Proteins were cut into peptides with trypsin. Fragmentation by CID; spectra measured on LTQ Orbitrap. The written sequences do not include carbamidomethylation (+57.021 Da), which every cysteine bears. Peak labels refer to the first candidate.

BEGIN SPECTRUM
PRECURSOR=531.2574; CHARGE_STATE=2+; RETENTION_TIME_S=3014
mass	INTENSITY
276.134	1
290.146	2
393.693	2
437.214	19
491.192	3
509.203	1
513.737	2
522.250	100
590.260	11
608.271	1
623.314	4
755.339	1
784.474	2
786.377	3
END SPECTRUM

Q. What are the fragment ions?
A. 290.15 y2 +DR, 437.21 y3 +F, 623.31 y5 +SV, 786.38 y6 +Y, 393.69 y6^2, 276.13 b2 +QF, 509.20 b4-NH3, 608.27 b5-NH3, 755.34 b6-NH3, 522.25 precursor-H2O^2

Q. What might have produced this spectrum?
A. QFYSVFDR 0.99

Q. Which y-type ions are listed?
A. y2, y3, y5 and y6.

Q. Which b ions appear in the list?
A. b2.

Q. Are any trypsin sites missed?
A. No missed cleavages.

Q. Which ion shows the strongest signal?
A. The peak at m/z 522.250 is the ion precursor-H2O^2, which here means the whole peptide after loss of water.